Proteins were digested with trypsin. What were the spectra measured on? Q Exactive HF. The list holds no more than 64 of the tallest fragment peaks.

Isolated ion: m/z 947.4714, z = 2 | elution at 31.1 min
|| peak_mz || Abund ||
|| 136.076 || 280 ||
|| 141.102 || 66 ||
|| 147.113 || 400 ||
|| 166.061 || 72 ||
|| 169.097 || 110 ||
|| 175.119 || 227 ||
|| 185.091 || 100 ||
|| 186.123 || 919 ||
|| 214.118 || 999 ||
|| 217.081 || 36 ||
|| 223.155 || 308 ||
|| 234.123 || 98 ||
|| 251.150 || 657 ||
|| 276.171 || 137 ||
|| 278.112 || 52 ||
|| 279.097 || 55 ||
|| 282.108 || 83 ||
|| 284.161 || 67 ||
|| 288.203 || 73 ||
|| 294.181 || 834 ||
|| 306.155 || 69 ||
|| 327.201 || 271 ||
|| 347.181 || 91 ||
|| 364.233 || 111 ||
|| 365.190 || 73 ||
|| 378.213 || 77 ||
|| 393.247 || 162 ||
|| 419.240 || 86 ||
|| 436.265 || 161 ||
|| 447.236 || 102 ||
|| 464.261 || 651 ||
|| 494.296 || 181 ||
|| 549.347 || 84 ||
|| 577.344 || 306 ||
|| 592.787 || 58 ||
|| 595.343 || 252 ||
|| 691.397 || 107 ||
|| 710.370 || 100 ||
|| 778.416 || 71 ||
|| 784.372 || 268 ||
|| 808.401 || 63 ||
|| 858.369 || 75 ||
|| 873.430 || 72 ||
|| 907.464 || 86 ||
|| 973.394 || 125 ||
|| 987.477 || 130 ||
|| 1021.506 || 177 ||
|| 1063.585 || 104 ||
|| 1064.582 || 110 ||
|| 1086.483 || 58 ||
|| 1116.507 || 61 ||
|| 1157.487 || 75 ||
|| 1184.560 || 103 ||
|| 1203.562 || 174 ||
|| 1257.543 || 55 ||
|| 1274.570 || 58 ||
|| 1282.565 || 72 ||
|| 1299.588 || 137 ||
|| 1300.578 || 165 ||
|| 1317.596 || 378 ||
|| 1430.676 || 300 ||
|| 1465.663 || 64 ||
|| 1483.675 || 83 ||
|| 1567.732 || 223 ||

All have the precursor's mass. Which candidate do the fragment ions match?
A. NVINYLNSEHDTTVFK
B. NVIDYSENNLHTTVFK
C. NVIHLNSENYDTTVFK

Result: C, NVIHLNSENYDTTVFK.

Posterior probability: 0.99
Ion assignments: [(147.113, "y1+"), (294.181, "y2+"), (393.247, "y3+"), (494.296, "y4+"), (595.343, "y5+"), (710.370, "y6+"), (873.430, "y7+"), (987.477, "y8+"), (1116.507, "y9+"), (1203.562, "y10+"), (1317.596, "y11+"), (1430.676, "y12+"), (1567.732, "y13+"), (784.372, "y13++"), (214.118, "b2+"), (327.201, "b3+"), (464.261, "b4+"), (577.344, "b5+"), (778.416, "b7+"), (907.464, "b8+"), (1021.506, "b9+"), (1184.560, "b10+"), (592.787, "b10++"), (1299.588, "b11+"), (276.171, "y2-H2O+"), (1300.578, "y11-NH3+"), (447.236, "b4-NH3+"), (1282.565, "b11-NH3+"), (1483.675, "b13-H2O+"), (186.123, "a2+"), (436.265, "a4+"), (549.347, "a5+"), (217.081, "SE internal"), (223.155, "IH-CO internal"), (251.150, "IH internal"), (278.112, "NY internal"), (279.097, "YD internal"), (364.233, "IHL internal"), (365.190, "HLN internal"), (136.076, "imm(Y)")]